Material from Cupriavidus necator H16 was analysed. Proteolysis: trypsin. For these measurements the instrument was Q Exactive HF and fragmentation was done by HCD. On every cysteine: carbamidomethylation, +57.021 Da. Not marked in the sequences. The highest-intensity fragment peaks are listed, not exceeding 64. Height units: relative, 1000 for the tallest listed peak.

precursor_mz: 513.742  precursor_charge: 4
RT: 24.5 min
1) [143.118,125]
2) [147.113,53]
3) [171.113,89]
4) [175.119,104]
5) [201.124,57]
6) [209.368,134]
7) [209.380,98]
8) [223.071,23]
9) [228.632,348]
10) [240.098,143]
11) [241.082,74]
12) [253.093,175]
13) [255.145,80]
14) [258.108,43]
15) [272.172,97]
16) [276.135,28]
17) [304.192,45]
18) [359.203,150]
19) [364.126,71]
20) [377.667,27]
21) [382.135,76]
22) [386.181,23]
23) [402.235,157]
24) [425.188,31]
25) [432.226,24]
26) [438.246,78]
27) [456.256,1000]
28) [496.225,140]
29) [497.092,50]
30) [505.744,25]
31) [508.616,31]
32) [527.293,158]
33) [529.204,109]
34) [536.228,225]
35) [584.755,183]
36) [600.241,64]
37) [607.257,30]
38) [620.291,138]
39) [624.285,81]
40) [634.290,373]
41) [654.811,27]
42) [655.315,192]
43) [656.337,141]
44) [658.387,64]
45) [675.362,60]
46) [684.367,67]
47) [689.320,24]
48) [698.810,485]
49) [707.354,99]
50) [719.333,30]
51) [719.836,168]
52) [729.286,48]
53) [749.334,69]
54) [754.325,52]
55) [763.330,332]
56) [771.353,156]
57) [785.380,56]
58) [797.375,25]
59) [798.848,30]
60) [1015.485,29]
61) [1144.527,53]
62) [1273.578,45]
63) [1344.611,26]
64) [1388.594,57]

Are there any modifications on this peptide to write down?
Modifications to report: none.

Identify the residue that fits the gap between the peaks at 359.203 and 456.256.
Difference 97.053, in line with proline (P) (residue mass 97.053).

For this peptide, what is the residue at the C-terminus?
R (arginine).

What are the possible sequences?
HDEFAEGREPVEEAPSPR, probability 0.99

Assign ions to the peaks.
y1 (175.12); y2 (272.17); y3 (359.20); y4 (456.26); y4++ (228.63); y5 (527.29); y6 (656.34); y7 (785.38); b2 (253.09); b3 (382.14); b4 (529.20); b5 (600.24); b6 (729.29); b9++ (536.23); b10++ (584.76); b11++ (634.29); b12++ (698.81); b13++ (763.33); b14++ (798.85); y2-NH3 (255.15); y4-H2O (438.25); b3-H2O (364.13); b13-H2O++ (754.33)
Likely also present: EQFQAMM[Oxidation]K (2+, m/z 514.73): y1 (147.11); b2 (258.11); y3 (425.19); y4 (496.23); y5 (624.29); y6 (771.35)